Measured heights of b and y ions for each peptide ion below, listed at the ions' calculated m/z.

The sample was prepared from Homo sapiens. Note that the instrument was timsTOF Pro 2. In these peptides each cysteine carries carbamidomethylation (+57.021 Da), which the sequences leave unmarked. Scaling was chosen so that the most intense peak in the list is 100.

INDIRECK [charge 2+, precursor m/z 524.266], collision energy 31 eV
307.143 18 y2
343.161 8 b3
436.186 19 y3
592.287 42 y4
705.371 45 y5
741.389 19 b6
820.398 8 y6
934.441 100 y7

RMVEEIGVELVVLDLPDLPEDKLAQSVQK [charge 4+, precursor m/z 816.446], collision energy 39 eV
275.171 73 y2
374.240 46 y3
379.697 32 b6^2+
387.229 24 y7^2+
408.208 38 b7^2+
457.742 68 b8^2+
461.272 38 y4
522.263 58 b9^2+
578.805 100 b10^2+
589.330 26 y5
621.838 25 y11^2+
628.339 58 b11^2+
645.302 36 b5
660.367 42 y6
677.874 37 b12^2+
678.380 46 y12^2+
735.894 19 y13^2+
758.387 54 b6
784.420 64 y14^2+
791.929 40 b14^2+
815.408 43 b7
840.962 23 y15^2+
898.475 57 y16^2+
901.547 8 y8
914.476 18 b8
955.017 45 y17^2+
1004.552 61 y18^2+
1016.573 8 y9
1043.519 60 b9
1054.086 22 y19^2+
1156.603 20 b10
1175.149 21 y21^2+
1242.669 9 y11
1253.194 37 y23^2+
1255.672 31 b11
1354.740 53 b12
1355.753 9 y12
1567.833 22 y14

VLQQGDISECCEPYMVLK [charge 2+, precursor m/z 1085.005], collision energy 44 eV
213.160 29 b2
260.197 41 y2
359.265 47 y3
469.277 11 b4
490.306 46 y4
526.298 57 b5
641.325 14 b6
750.422 100 y6
754.409 10 b7
879.464 22 y7
970.484 63 b9
1199.526 23 y9
1328.568 23 y10
1415.600 10 y11
1419.588 22 b12
1643.711 40 y13

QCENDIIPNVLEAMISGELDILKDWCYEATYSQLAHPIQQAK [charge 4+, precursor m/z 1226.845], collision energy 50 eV
684.404 49 y6
760.293 49 b6
821.463 100 y7
873.377 49 b7
892.500 49 y8
1555.823 28 y14

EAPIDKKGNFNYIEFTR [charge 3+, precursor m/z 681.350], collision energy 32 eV
298.140 21 b3
333.184 62 y5^2+
414.716 25 y6^2+
423.235 33 y3
526.251 52 b5
552.278 100 y4
665.362 76 y5
694.852 21 y11^2+
758.899 57 y12^2+
810.407 20 b14^2+
816.412 31 y13^2+
828.425 35 y6
839.462 19 b8
872.954 51 y14^2+
921.481 58 y15^2+
942.468 20 y7
1089.536 9 y8
1100.573 33 b10
1260.601 20 y10
1388.696 24 y11

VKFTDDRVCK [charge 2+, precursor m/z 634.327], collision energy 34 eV
228.171 72 b2
375.239 13 b3
476.287 30 b4
562.313 54 y4
677.340 71 y5
792.367 29 y6
893.415 70 y7
1040.483 100 y8
1121.541 13 b9

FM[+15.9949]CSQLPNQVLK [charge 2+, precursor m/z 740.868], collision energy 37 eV
295.111 58 b2
455.142 14 b3
542.174 40 b4
601.367 64 y5
670.232 71 b5
698.420 100 y6
783.316 65 b6
811.504 46 y7
939.562 53 y8
1026.594 61 y9
1186.625 72 y10
1221.539 14 b10
1333.660 12 y11
1334.623 12 b11